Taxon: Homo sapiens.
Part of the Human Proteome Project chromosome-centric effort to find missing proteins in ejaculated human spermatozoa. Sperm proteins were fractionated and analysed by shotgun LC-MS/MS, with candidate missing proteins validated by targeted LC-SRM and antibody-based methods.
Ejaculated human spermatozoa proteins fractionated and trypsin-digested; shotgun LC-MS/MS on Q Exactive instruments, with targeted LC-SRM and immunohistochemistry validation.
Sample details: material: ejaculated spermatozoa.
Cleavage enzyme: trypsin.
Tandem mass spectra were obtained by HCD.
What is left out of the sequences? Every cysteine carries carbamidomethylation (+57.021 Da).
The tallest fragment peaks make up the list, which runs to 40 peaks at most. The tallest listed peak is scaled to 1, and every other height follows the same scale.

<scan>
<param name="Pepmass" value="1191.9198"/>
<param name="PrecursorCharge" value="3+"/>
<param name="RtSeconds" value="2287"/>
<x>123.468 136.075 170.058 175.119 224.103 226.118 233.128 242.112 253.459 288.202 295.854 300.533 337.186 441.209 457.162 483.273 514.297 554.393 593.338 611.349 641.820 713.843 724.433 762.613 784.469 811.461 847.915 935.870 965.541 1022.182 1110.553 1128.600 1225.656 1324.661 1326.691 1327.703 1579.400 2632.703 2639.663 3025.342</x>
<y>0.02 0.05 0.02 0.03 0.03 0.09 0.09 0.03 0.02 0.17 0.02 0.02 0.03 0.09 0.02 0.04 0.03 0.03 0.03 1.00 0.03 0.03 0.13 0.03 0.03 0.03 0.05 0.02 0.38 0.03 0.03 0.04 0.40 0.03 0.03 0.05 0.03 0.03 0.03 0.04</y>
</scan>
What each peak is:
175.119,y1
288.202,y2
514.297,y4
611.349,y5
724.433,y6
811.461,y7
965.541,y9
483.273,y9^2
1128.600,y10
1225.656,y11
1326.691,y12
847.915,b15^2
593.338,y5-18
224.103,internal PGS-18
226.118,internal PQ
242.112,internal PGS
441.209,internal PQSQ
136.075,imm(Y)
1327.703,y12 M+1
Candidates: {"[Gln->pyro-Glu]-QLSTPQSQKQTLQNEYSSTDTPYPGSLPPELR": 0.90}
Elemental formula: C155H241N41O56
Theoretical neutral mass: 3572.7271 Da
Mass error: +2.9 ppm
Bonds covered: 11 of 31
Measured neutral mass: 3572.738 Da
Order not fixed by the main ion series: Q1-E15, Y16-D20, P24-G25, P29-E30